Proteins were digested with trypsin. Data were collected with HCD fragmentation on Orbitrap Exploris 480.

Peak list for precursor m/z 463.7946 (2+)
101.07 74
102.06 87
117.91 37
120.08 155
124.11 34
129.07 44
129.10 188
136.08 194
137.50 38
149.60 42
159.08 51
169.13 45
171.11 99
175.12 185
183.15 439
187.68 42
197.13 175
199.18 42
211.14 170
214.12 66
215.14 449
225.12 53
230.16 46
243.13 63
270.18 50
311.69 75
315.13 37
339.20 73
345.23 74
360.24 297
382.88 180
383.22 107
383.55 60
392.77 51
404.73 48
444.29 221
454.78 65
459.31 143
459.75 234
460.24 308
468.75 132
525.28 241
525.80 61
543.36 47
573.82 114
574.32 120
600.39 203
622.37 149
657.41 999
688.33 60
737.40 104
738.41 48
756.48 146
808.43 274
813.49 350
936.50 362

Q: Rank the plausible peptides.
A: LGVGGVVVAR (very strong, 99%)

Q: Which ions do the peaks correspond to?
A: 171.11 b2 | 175.12 y1 | 214.12 int. GVG | 270.18 b3 | 345.23 y3 | 444.29 y4 | 454.78 prec-H2O^2 | 543.36 y5 | 600.39 y6 | 657.41 y7 | 756.48 y8 | 813.49 y9
Likely co-fragmented peptide: ELPIQADYVGKR, charge 3, m/z 463.59; its peaks: 243.13 b2 | 360.24 y3 | 459.31 y4 | 622.37 y5 | 737.40 y6 | 808.43 y7 | 936.50 y8